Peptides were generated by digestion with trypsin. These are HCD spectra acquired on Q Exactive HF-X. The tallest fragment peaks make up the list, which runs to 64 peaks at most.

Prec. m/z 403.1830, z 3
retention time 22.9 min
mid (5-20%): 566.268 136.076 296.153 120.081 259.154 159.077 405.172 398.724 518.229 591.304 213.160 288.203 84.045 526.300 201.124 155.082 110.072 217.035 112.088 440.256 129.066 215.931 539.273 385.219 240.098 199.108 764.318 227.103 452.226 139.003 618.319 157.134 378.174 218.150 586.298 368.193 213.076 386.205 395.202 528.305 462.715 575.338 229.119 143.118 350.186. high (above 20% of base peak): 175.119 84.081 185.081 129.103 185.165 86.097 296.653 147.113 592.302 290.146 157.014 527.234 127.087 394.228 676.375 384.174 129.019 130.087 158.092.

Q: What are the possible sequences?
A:
1) GPERESFDDR: 0.99

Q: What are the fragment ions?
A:
ion	m/z
y1	175.119
y2	290.146
y3	405.172
y7++	462.715
y8++	527.234
y9+++	384.174
b2	155.082
y1-NH3	158.092
y8-H2O++	518.229
a2	127.087
E-H2O immonium	84.045
R-NH3 immonium	112.088
F immonium	120.081